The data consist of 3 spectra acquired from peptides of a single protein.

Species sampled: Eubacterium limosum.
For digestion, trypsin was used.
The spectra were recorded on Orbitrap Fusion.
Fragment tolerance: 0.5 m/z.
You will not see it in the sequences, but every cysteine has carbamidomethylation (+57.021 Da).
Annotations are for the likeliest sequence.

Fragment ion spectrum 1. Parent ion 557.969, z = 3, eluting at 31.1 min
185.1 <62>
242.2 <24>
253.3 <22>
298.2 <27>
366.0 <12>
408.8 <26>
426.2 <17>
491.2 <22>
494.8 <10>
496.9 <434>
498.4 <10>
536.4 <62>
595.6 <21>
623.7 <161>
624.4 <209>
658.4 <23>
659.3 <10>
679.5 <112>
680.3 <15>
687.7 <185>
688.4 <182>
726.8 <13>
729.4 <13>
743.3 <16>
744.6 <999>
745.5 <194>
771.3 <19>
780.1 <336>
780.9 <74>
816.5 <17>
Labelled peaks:
658.4 y6+
729.4 y7+ +A
816.5 y8+ +S
408.8 y8++
595.6 y11++ +EML
623.7 y12++ +G
687.7 y13++ +Q
744.6 y14++ +I
496.9 y14+++
780.1 y15++ +A
185.1 b2+ +IA
298.2 b3+ +I
743.3 b7+
536.4 b11++
659.3 y6+ isotope
Likeliest peptide: IAIQGEMLSAGHFGIK, very high, 99%

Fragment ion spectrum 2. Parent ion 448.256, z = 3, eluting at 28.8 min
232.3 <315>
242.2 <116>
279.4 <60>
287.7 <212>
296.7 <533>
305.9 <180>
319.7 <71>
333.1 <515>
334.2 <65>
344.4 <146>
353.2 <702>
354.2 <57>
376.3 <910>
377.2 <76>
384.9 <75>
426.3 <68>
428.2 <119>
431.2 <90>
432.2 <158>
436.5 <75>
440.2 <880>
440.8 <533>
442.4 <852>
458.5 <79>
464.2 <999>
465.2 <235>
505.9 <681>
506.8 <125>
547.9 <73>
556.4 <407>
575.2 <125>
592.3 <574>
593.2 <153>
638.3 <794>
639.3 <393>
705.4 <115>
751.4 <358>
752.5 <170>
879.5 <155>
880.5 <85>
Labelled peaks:
232.3 y2+ +GR
333.1 y3+ +T
464.2 y4+ +M
592.3 y5+ +Q
296.7 y5++
705.4 y6+ +L
353.2 y6++
458.5 y8++ +PI
428.2 b4+
638.3 b6+ +PI
319.7 b6++
751.4 b7+ +L
376.3 b7++
879.5 b8+ +Q
440.2 b8++
505.9 b9++ +M
556.4 b10++ +T
575.2 y5-NH3+
344.4 y6-H2O++
431.2 b8-H2O++
442.4 prec-H2O+++
465.2 y4+ isotope
593.2 y5+ isotope
639.3 b6+ isotope
752.5 b7+ isotope
880.5 b8+ isotope
Likeliest peptide: KGLEPILQMTGR, very high, 99%

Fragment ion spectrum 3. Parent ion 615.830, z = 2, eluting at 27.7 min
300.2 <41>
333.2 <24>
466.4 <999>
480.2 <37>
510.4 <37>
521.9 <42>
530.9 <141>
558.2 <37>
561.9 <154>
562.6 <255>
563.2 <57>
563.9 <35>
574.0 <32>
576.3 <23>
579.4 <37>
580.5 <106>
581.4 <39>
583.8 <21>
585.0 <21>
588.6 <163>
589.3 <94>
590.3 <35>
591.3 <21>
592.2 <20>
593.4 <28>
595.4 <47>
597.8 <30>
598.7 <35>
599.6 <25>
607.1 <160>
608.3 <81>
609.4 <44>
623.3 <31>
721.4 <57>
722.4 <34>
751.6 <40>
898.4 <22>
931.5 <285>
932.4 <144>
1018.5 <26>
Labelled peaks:
333.2 y3+ +TGR
480.2 y4+ +M(ox)
721.4 y6+ +LQ
931.5 y8+ +PI
466.4 y8++
530.9 y9++ +E
300.2 b3+ +GLE
510.4 b5+ +PI
623.3 b6+ +L
751.6 b7+ +Q
898.4 b8+ +M(ox)
595.4 a6+
607.1 prec-H2O++
722.4 y6+ isotope
932.4 y8+ isotope
Likeliest peptide: GLEPILQM(ox)TGR, very high, 99%

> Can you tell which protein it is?
Methylenetetrahydrofolate reductase (B2M23_04865, A0AAC9QY83).

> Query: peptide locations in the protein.
KGLEPILQMTGR (69-80), GLEPILQMTGR (70-80), IAIQGEMLSAGHFGIK (85-100).

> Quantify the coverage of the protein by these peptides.
The peptides include 28 of the 292 residues of the protein (10%).